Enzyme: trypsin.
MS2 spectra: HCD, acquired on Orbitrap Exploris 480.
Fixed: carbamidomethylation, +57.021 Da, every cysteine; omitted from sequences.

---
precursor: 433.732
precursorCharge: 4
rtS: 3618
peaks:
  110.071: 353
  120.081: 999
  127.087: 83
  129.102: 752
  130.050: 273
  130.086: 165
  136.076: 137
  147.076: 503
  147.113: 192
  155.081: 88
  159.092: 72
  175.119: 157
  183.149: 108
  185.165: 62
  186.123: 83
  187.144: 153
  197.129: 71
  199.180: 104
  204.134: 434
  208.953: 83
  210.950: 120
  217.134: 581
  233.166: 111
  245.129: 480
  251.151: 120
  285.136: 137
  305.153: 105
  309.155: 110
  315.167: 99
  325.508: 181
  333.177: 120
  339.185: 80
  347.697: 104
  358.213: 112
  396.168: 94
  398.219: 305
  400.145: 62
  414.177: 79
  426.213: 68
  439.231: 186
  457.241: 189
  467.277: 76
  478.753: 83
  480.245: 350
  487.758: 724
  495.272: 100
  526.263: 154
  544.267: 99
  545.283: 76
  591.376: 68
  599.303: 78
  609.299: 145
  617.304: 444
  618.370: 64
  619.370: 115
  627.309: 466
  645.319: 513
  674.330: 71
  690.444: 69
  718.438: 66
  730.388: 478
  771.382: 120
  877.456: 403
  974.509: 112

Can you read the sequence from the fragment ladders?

Given a precursor m/z of 433.732 and a charge of 4+, the neutral mass equals 1730.899 Da.

From the C-terminus, the y series, with water plus one proton (19.018) as its origin:
y1 147.113: +128.095 = K
y2 204.134: +57.021 = G
y3 333.177: +129.043 = E
y4 480.245: +147.068 = F
y5 617.304: +137.059 = H
y6 730.388: +113.084 = L/I
y7 877.456: +147.068 = F
y8 974.509: +97.053 = P
From the final y ion to the whole peptide (MH+): 757.40 = a stretch of undetermined residues

In the b series, reading runs from the N-terminus and begins at a proton (1.007):
b? 457.241: +456.234 = a stretch of undetermined residues
b? 544.267: +87.026 = S
b? 645.319: +101.052 = T

Across the two ladders, b 645.319 to the complement of y 974.509: 113.09 = L/I

Combined: [456.234 Da]STLPFLHFEGK. These steps give only the mass of each gap. Any L could be I.

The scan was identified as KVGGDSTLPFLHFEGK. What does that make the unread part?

Gap 456.234 -> KVGGD (456.233)
Calculated mass 1730.899 Da; observed 1730.899 Da.

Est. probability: 99%
Marked peaks: y1 at 147.113, y2 at 204.134, y3 at 333.177, y4 at 480.245, y5 at 617.304, y5(2+) at 309.155, y6 at 730.388, y7 at 877.456, y7(2+) at 439.231, y8 at 974.509, y8(2+) at 487.758, y8(3+) at 325.508, b5 at 457.241, b6 at 544.267, b7 at 645.319, y1-H2O at 129.102, y1-NH3 at 130.086, y2-H2O at 186.123, y3-H2O at 315.167, y8-H2O(2+) at 478.753, b6-H2O at 526.263, b7-H2O at 627.309, internal-PF-CO at 217.134, internal-PF at 245.129, internal-LH at 251.151, internal-HF at 285.136, internal-LPF at 358.213, internal-HFE-H2O at 396.168, internal-FLH at 398.219, internal-HFE at 414.177, internal-PFLH at 495.272, internal-FLHF at 545.283, internal-PFLHFE at 771.382, immonium H at 110.071, immonium F at 120.081